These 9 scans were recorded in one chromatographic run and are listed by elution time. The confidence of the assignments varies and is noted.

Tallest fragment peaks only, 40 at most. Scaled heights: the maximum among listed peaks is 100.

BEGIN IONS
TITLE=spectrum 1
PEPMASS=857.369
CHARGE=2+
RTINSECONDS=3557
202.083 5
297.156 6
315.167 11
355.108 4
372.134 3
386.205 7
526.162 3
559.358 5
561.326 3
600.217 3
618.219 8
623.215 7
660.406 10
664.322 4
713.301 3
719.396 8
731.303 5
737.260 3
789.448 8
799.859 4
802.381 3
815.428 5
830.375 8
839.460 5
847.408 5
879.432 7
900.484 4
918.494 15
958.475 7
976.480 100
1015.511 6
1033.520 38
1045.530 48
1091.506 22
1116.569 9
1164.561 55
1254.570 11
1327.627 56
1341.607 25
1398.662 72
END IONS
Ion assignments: y9 (976.480); y12 (1341.607); y10 (1091.506); y11 (1254.570); internal PC[Carbamidomethyl]GTSD (618.219); y7 (719.396); internal PC[Carbamidomethyl]SYD (623.215); y9-18 (958.475); y8 (879.432); b3-17 (355.108); y5 (561.326); b3 (372.134); b6 (737.260); internal C[Carbamidomethyl]SYD (526.162)
Top hit: NPC[Carbamidomethyl]SYDPC[Carbamidomethyl]GTSDLVK at M+1
Probability correct: 0.99
Formula: C70H109N19O27S2 | Monoisotopic mass: 1711.7182 Da | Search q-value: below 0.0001

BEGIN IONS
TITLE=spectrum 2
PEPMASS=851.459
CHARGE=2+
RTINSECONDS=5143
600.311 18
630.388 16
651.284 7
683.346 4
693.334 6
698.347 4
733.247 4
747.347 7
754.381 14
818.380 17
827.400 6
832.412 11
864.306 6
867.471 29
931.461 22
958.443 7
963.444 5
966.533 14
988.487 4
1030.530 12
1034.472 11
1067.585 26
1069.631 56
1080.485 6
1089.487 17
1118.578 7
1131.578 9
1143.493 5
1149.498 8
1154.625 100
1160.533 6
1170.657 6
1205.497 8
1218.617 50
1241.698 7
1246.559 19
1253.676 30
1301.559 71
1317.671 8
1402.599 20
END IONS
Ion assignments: y12 (1218.617); y13-64 (1253.676); y9-64 (867.471); y11-64 (1067.585); y9 (931.461); y6 (600.311); y8 (818.380); y8-64 (754.381); y10-64 (966.533); y10 (1030.530); y11 (1131.578); y13 (1317.671); y7 (747.347); y7-64 (683.346)
Top hit: LAAQVSTVLAM[Oxidation]PAGEAR at M+1
Probability correct: 0.99
Formula: C72H125N21O24S | Monoisotopic mass: 1699.8927 Da | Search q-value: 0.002

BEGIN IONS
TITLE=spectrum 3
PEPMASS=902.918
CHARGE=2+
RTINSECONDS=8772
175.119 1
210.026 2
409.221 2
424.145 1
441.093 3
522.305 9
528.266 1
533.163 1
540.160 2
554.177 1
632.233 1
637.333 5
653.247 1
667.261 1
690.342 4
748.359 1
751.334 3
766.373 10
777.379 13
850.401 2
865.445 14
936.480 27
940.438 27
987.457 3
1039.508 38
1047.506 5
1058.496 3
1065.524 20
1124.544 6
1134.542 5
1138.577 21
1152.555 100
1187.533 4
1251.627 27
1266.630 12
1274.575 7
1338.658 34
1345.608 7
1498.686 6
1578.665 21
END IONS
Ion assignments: y10 (1152.555); y12 (1338.658); y8 (936.480); y11 (1251.627); y9 (1065.524); y7 (865.445); y6 (766.373); y4 (522.305); y13 (1498.686); y5 (637.333); y9-18 (1047.506); y10-18 (1134.542); y3 (409.221); y1 (175.119); b6-18 (632.233); y6-18 (748.359); b5-18 (533.163)
Top hit: SDTC[Carbamidomethyl]SVSEAVEDLAYR at M+3
Probability correct: 0.90
Formula: C73H116N20O31S | Monoisotopic mass: 1800.7836 Da | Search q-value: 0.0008 | Protein: Transportin-3 (BN1205_081450, V4ZEH7) | Species: Toxoplasma gondii

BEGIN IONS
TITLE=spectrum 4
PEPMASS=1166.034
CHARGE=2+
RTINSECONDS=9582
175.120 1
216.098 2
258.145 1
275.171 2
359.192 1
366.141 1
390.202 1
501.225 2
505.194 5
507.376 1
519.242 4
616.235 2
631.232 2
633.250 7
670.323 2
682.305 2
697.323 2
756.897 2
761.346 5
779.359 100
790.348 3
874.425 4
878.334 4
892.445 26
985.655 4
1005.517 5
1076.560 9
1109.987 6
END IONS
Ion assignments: y6 (779.359); y7 (892.445); y9 (1076.560); internal PYEDQ (633.250); y6-18 (761.346); internal PYED (505.194); y7-18 (874.425); y4 (519.242); y5 (682.305); y2 (275.171); b2 (216.098); y2-17 (258.145); y3 (390.202)
Top hit: NTVDGDLC[Carbamidomethyl]ESYALLPYEDQK at M+1
Probability correct: 0.90
Formula: C100H152N24O38S | Monoisotopic mass: 2329.0420 Da | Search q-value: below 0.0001 | Protein: Putative splicing factor 3b, subunit 3 (BN1205_024620, B9PGZ9) | Species: Toxoplasma gondii

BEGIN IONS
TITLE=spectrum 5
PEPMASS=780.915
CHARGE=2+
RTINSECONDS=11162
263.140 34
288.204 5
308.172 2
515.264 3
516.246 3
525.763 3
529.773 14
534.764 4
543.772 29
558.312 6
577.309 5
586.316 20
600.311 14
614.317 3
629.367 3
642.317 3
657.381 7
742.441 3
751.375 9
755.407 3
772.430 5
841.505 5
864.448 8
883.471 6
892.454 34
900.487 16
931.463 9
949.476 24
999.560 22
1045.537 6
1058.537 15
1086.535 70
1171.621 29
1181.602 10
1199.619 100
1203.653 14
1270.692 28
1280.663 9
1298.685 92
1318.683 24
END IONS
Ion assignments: b12 (1199.619); b13 (1298.685); b11 (1086.535); y2 (263.140); b9 (892.454); b11(2+) (543.772); a12 (1171.621); a13 (1270.692); b10 (949.476); a11 (1058.537); b12(2+) (600.311); b12-18 (1181.602); b10-18 (931.463); b11-18(2+) (534.764); b7 (642.317); a7 (614.317); internal HIG (308.172)
Top hit: GPSSEALHIGHLVPF
Probability correct: 0.80

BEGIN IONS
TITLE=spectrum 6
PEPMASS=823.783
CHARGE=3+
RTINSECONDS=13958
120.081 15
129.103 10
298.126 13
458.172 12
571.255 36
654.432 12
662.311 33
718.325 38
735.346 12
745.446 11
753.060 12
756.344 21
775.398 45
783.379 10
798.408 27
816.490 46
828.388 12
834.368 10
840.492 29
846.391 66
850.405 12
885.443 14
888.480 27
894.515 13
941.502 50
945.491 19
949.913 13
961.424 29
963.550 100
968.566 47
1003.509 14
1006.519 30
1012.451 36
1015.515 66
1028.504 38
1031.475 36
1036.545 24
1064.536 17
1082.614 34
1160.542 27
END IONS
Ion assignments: y8 (963.550); y7 (816.490); immonium F (120.081); y17(2+) (1003.509); y6 (745.446)
Top hit: LVHLLHNPDTDLHFALLC[Carbamidomethyl]IAR at M+1
Probability correct: 0.60

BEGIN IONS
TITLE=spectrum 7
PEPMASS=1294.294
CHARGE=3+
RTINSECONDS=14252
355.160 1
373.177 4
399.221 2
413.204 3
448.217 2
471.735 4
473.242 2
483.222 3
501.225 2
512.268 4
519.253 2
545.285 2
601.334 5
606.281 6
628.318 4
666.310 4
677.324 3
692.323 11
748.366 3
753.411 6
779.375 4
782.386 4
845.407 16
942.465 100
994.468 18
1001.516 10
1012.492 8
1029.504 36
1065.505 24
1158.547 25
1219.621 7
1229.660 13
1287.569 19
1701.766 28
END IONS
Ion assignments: y10 (942.465); y11 (1029.504); y17 (1701.766); y12 (1158.547); y13 (1287.569); b11-18 (994.468); y9 (845.407); b11 (1012.492); y6 (606.281); y10(2+) (471.735); internal PSLD (413.204); b6-18 (483.222); y7 (677.324); y8 (748.366); y5 (519.253); y4 (448.217); b6 (501.225); internal PAAD (355.160)
Top hit: GDSVAAPSLDVLQPAADDLTLGAGVEEEESPPAASAASDR at M+2
Probability correct: 0.90
Formula: C162H260N44O66 | Monoisotopic mass: 3877.8341 Da | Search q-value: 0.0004 | Protein: Pre-rRNA-processing protein PNO1 (BN1205_087040, B9Q2D7) | Species: Toxoplasma gondii

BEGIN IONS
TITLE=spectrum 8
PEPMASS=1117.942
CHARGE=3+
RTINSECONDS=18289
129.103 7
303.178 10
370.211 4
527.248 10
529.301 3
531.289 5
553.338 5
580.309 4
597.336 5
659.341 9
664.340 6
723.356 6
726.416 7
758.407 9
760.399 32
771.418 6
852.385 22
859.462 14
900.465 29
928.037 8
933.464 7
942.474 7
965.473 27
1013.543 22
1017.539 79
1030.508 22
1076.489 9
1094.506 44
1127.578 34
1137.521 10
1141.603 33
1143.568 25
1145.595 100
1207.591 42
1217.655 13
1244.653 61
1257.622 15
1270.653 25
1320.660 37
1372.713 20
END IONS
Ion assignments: y10 (1145.595); y9 (1017.539); y11 (1244.653); y10-18 (1127.578); b10 (1141.603); y6 (760.399); b8 (900.465); b9 (1013.543); y12 (1372.713); y7 (859.462); y21-17(2+) (1217.655); y2 (303.178); y5 (659.341); b7 (771.418); y4 (531.289); internal IQQ (370.211); b5 (529.301)
Top hit: TKAEVELEIQQINLQLQQVQGTVTQLDQR at M+1
Probability correct: 0.65
Runners-up: TKAEVELEIQQ[Deamidated]INLQLQQVQGTVTQLDQR, 0.25
The extra dalton could be deamidation or an isotope peak.
Protein: Putative transmembrane protein (BN1205_016920, B9Q5Q9) | Species: Toxoplasma gondii

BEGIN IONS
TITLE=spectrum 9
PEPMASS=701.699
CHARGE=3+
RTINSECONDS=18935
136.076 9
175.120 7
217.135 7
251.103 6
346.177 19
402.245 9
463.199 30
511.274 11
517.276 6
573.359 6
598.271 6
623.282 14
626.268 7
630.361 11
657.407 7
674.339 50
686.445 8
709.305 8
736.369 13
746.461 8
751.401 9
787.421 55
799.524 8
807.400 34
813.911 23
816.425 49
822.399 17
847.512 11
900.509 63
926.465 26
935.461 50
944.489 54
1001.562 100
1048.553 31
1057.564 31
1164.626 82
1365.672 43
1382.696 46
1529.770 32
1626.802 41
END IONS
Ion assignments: y8 (1001.562); y9 (1164.626); y7 (900.509); y6 (787.421); y5 (674.339); y10 (1382.696); y10-17 (1365.672); y12 (1626.802); y11 (1529.770); internal PFW[Dioxidation] (463.199); y12(2+) (813.911); b3-18 (346.177); y4 (511.274); immonium Y (136.076); y1 (175.120); b2 (251.103)
Top hit: YSLLPFW[Dioxidation]YTLLYQAHR
Probability correct: 0.90
Formula: C103H143N23O25 | Monoisotopic mass: 2102.0625 Da | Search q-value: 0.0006 | Protein: Neutral alpha-glucosidase AB (GANAB, Q14697) | Species: Homo sapiens

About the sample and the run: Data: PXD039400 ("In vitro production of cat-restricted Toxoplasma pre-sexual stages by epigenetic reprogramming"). The study covers Homo sapiens and Toxoplasma gondii RH. Conditions of this sample: strain: RH AP2XII-1 mAID / AP2XI-2 mAID; material: infected human foreskin fibroblast cells; genotype: AP2XII-1 and AP2XI-2 conditional double knockdown (auxin-inducible degron); treatment: indole-3-acetic acid (AP2 depletion); time: 48 h; medium: DMEM with 10% fetal bovine serum. The protein sample was treated with trypsin for digestion. Acquired on Q Exactive HF.